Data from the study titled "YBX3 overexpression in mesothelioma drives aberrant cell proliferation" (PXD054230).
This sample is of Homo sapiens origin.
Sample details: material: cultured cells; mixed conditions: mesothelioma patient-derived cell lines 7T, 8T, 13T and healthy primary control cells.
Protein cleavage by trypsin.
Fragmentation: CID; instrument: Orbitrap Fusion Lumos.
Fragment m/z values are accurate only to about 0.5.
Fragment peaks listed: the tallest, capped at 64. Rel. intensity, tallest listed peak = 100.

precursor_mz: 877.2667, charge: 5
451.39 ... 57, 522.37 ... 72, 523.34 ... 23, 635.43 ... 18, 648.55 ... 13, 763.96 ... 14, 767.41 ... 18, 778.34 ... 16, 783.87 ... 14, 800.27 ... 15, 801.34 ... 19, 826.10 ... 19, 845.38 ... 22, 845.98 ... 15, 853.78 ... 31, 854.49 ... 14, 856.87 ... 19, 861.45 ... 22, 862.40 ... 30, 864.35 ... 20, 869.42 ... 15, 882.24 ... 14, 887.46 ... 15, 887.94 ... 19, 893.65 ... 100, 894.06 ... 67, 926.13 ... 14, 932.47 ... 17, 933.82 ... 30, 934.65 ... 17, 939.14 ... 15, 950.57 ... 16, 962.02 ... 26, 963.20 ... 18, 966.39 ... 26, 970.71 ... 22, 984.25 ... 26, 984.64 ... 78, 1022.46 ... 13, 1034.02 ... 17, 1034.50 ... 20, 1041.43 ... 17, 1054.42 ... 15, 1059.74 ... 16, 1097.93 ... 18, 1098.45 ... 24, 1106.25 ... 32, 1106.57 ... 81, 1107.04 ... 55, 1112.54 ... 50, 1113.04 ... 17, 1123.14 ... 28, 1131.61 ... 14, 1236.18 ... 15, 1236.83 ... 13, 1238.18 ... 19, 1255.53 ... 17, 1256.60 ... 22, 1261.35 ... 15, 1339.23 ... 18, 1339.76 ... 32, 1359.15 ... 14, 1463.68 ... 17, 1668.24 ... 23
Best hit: [+304.2071]-GWVLGPNNYYSFASQQQK[+304.2071]PEDTTIPSTELAK[+304.2071] [possible]
Precursor neutral mass: 4381.297 Da
Matched peaks:
451.39 → y1
522.37 → y2
635.43 → y3
853.78 → y13²⁺
894.06 → y19³⁺
1123.14 → b17²⁺
1339.23 → b18²⁺
523.34 → y2 M+1